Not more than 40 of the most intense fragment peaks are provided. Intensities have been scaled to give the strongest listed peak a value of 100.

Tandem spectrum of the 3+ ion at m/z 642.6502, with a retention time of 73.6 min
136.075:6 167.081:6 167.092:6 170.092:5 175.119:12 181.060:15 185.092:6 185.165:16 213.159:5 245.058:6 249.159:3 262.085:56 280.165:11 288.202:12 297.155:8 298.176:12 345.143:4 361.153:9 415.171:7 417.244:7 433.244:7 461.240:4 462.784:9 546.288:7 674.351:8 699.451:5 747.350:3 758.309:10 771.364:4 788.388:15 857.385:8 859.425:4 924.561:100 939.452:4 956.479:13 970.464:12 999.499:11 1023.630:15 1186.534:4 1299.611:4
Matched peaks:
136.075: imm(Y)
175.119: y1
185.165: a2
213.159: b2
415.171: int. YGH(+57.02)
417.244: y3
433.244: b4
546.288: y4
674.351: y5
747.350: y12 2+
771.364: y6-NH3
788.388: y6
857.385: y14 2+
859.425: y7
939.452: y8-NH3
956.479: y8
970.464: b8
1186.534: y10
1299.611: y11
Ranking:
#1 IVYGH(+57.02)LDDPANQEIER (70%)
Observed mass: 1924.929 Da

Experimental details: In terms of species, the sample is from Mus musculus. Sample conditions: genotype: wild type. Enzyme used for proteolysis: trypsin. Run on Q Exactive Plus, fragmented with HCD.